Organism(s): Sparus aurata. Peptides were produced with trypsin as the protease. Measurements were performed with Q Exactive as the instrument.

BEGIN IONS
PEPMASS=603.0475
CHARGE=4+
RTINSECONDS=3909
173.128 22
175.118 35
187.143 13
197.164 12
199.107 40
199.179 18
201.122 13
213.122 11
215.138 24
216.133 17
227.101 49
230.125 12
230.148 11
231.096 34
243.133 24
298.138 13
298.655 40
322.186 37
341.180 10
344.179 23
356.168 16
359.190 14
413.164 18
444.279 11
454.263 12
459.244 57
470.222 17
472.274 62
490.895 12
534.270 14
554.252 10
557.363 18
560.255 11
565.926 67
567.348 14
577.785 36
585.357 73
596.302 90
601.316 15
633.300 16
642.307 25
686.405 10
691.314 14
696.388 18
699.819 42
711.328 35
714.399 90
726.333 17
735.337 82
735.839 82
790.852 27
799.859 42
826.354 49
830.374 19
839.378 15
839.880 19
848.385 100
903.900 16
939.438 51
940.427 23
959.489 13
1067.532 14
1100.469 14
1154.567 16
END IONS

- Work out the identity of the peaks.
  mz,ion
175.12,y1+
322.19,y2+
459.24,y3+
230.13,y3++
596.30,y4+
298.66,y4++
711.33,y5+
356.17,y5++
826.35,y6+
939.44,y7+
470.22,y7++
1067.53,y8+
534.27,y8++
1154.57,y9+
577.79,y9++
642.31,y10++
699.82,y11++
735.34,y12++
799.86,y13++
848.39,y14++
565.93,y14+++
230.15,b2+
359.19,b3+
472.27,b4+
585.36,b5+
714.40,b6+
633.30,y10-H2O++
726.33,y12-H2O++
790.85,y13-H2O++
839.38,y14-H2O++
903.90,y15-H2O++
213.12,b2-NH3+
341.18,b3-H2O+
454.26,b4-H2O+
567.35,b5-H2O+
696.39,b6-H2O+
444.28,a4+
557.36,a5+
686.41,a6+
199.11,internal EP-CO
215.14,internal EL-CO
216.13,internal SK
227.10,internal EP
231.10,internal TE
243.13,internal EL
298.14,internal PEA
344.18,internal TEL
413.16,internal PEAD
735.84,y12++ isotope
839.88,y14-H2O++ isotope

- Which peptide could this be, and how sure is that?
  KTELIEPEADESKLDDHHFR
Match confidence: confident, 99%

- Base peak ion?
  m/z 848.385 is due to y14++, that is, the last 14 residues (PEADESKLDDHHFR), charge 2+.

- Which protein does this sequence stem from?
  SERPINE1 mRNA binding protein 1a (SERBP1, A0A671W122), residues 303 to 322.

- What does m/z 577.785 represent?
  The peak at m/z 577.785 comes from y9++, that is, the last 9 residues (SKLDDHHFR), charge 2+.

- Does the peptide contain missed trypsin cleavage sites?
  The enzyme failed to cut after K1 and K13, giving a count of 2.